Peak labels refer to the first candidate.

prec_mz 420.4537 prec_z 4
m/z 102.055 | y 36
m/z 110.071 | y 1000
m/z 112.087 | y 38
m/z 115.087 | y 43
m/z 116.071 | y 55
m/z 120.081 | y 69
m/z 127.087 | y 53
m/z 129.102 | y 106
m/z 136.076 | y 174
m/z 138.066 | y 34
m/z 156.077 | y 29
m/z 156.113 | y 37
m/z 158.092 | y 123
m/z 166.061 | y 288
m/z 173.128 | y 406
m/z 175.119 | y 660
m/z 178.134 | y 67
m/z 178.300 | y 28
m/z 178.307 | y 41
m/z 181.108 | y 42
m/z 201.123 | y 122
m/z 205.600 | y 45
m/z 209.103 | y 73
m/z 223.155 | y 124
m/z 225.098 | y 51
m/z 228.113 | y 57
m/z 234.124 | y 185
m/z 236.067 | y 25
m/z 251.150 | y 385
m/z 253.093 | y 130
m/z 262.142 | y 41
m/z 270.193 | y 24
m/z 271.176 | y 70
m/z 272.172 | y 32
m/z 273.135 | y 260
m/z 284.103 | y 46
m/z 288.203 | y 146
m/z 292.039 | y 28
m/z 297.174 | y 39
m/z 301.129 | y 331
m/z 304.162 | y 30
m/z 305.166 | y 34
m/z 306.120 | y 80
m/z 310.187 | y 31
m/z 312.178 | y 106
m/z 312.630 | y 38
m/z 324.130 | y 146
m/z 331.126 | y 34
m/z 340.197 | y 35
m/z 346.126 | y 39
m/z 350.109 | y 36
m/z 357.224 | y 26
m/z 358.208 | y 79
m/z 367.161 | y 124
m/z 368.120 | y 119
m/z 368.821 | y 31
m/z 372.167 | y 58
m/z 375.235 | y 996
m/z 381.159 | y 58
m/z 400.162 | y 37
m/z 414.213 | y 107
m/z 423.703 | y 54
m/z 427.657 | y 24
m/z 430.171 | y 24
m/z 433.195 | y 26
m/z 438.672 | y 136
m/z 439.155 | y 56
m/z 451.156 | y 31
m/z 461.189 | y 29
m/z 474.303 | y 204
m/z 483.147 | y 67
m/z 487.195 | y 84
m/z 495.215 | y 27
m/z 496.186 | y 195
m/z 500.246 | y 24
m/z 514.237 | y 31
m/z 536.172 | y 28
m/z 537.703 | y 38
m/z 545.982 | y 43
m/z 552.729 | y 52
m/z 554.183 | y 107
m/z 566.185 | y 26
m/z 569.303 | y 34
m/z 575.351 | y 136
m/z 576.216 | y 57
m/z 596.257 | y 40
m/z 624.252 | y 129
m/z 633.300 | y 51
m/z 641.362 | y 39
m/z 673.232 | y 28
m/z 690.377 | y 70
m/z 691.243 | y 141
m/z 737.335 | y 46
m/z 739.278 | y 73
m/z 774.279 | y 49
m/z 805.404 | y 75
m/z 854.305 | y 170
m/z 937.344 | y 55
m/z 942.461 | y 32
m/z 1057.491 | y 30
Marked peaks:
m/z 175.119: y1+ +R
m/z 288.203: y2+ +I
m/z 375.235: y3+ +S
m/z 474.303: y4+ +V
m/z 575.351: y5+ +T
m/z 690.377: y6+ +D
m/z 805.404: y7+ +D
m/z 942.461: y8+ +H
m/z 1057.491: y9+ +D
m/z 633.300: y11++ +HA
m/z 251.150: b2+ +IH
m/z 414.213: b3+ +Y
m/z 737.335: b6+ +HAD
m/z 495.215: b8++ +HD
m/z 552.729: b9++ +D
m/z 368.821: b9+++
m/z 158.092: y1-NH3+
m/z 270.193: y2-H2O+
m/z 271.176: y2-NH3+
m/z 357.224: y3-H2O+
m/z 358.208: y3-NH3+
m/z 223.155: a2+
m/z 173.128: int(TV-CO)
m/z 181.108: int(HA-CO)
m/z 201.123: int(TV)
m/z 209.103: int(HA)
m/z 225.098: int(DH-CO)
m/z 253.093: int(DH)
m/z 273.135: int(HY-CO)
m/z 301.129: int(HY)
m/z 324.130: int(HAD)
m/z 368.120: int(DHD)
m/z 372.167: int(YHA)
m/z 439.155: int(ADHD)
m/z 461.189: int(HADH)
m/z 483.147: int(DHDD)
m/z 487.195: int(YHAD)
m/z 110.071: imm H
m/z 112.087: imm R-NH3
m/z 136.076: imm Y
Top candidate: IHYHADHDDTVSIR 99%
Formula: C72H107N23O24; Monoisotopic mass: 1677.7859 Da; Explained intensity: 65%; Precursor neutral mass: 1677.786 Da; Termini: one end was not made by the enzyme; Residues whose order the peaks leave open: I1-H2, H4-A5

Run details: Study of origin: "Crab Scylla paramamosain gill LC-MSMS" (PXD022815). Species: Scylla paramamosain. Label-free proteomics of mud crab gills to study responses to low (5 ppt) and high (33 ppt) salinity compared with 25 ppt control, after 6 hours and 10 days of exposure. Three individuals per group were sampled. Digest: trypsin. Acquisition details: instrument Orbitrap Fusion Lumos, fragmentation HCD.